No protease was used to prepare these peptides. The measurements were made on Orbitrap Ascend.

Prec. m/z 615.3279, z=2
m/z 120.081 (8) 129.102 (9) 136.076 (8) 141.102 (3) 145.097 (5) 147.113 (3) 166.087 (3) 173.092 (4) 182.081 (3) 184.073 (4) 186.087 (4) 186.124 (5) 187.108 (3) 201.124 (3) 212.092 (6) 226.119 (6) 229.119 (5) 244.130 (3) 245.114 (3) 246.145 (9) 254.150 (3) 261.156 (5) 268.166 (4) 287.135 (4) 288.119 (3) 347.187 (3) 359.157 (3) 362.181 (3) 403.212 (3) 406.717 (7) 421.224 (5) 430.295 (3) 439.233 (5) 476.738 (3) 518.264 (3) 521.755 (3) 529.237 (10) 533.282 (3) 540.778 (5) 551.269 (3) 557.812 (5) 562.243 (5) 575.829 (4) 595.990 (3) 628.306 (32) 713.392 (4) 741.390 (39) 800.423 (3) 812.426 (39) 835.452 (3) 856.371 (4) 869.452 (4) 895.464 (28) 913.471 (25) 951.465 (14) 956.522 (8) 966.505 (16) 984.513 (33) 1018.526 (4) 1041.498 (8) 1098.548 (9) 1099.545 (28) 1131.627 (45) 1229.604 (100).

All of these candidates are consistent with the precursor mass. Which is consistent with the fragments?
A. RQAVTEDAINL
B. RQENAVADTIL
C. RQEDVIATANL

C.

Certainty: confident, 99%
Fragment matches:
145.097 int. AT-CO
173.092 int. AT
186.087 int. AN
226.119 int. ATA-H2O
229.119 y2-NH3
244.130 int. ATA
246.145 y2
287.135 int. TAN
406.717 b7 2+
529.237 b4
540.778 b10-H2O 2+
628.306 b5
713.392 a6
741.390 b6
812.426 b7
895.464 b8-H2O
913.471 b8
956.522 a9
966.505 b9-H2O
984.513 b9
1098.548 b10